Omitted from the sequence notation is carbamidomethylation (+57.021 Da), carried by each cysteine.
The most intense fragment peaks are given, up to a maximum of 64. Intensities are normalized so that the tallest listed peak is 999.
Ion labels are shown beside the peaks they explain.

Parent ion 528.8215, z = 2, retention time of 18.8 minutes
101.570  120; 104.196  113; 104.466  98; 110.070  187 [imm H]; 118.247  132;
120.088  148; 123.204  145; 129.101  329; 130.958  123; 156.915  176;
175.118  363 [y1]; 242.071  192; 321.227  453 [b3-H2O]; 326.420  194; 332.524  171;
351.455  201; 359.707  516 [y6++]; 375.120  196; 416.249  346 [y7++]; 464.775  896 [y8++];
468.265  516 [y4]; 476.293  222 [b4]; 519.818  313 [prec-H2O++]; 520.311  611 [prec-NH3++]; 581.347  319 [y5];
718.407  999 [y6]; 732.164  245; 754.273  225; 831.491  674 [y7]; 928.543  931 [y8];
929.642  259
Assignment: KPLHLGHVR, 99%
Chemical formula: C48H81N17O10; Mass error: -6.4 ppm; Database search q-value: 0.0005; Source protein: Arginine--tRNA ligase (argS, A5FND6); Position in protein: 127-135; Protein's organism: Flavobacterium johnsoniae; Measured neutral mass: 1055.628 Da; Residues whose order the peaks leave open: G6-V8

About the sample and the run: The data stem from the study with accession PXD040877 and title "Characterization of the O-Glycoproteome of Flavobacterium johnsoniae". Species: Flavobacterium johnsoniae UW101. Experimental condition: strain: UW101; material: soluble fraction; extract: SDS-PAGE gel bands, trypsin digest. Digestion of the proteins employed trypsin. Spectrometer: Orbitrap Fusion Lumos.